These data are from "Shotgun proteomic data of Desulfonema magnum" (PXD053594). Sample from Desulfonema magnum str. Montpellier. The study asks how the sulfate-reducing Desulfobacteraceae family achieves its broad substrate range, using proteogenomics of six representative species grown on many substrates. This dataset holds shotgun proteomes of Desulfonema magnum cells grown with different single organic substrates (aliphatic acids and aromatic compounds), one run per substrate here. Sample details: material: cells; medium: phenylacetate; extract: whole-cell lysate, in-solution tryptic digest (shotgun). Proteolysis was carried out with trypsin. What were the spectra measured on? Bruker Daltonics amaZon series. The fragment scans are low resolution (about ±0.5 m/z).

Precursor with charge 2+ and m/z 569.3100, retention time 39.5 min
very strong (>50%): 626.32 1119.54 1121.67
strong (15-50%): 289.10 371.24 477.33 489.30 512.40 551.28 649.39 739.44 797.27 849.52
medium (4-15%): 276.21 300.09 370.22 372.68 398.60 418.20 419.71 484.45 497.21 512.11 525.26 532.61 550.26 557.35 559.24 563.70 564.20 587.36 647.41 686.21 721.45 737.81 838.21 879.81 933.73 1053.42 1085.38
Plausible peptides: {"IADVIHAENR": 0.99}
Chemical formula: C48H80N16O16; Monoisotopic mass: 1136.5938 Da; Precursor error: +10.2 ppm; Explained intensity: 51%; Cleavages seen: 7 of 9; Protein match: NADH:flavin oxidoreductase family protein (dnm_035140, A0A975GN75); Position in protein: 86-95; Organism: Desulfonema magnum; Residues whose order the peaks leave open: I1-A2, N9-R10
Labelled peaks:
289.10  y2
300.09  b3
370.22  y6²⁺
371.24  a4
418.20  y3
419.71  y7²⁺
477.33  y8²⁺
489.30  y4
512.40  b5
626.32  y5
649.39  b6
721.45  y6-H2O
739.44  y6
849.52  b8